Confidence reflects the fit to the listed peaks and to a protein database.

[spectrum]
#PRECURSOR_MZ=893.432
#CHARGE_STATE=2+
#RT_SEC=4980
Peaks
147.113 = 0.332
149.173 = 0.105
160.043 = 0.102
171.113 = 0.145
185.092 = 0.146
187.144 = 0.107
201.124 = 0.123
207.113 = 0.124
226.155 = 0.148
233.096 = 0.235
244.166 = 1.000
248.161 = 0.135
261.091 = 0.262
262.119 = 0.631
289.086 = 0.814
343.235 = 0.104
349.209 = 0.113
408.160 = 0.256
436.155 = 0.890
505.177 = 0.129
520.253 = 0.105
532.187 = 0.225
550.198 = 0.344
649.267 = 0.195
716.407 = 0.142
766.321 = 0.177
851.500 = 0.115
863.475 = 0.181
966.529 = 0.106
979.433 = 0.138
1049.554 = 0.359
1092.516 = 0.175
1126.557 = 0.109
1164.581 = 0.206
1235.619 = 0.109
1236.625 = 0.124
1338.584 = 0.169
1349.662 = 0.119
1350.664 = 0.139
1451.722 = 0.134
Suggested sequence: MDTRFN[Deamidated]GGVIMDVTTK (0.80)
Explained peaks: 147.113 -> y1 | 248.161 -> y2 | 349.209 -> y3 | 766.321 -> b6 | 979.433 -> b9 | 1092.516 -> b10 | 1338.584 -> b12

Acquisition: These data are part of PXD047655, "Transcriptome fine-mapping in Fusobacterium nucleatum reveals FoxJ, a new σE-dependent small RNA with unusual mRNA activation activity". Sample source (organism): Fusobacterium nucleatum subsp. nucleatum ATCC 23726. Sample conditions: strain: ATCC 23726; material: cells; genome: NZ_CP028109.1. Peptides were generated by digestion with trypsin. Instrument and fragmentation method: Orbitrap Fusion, HCD.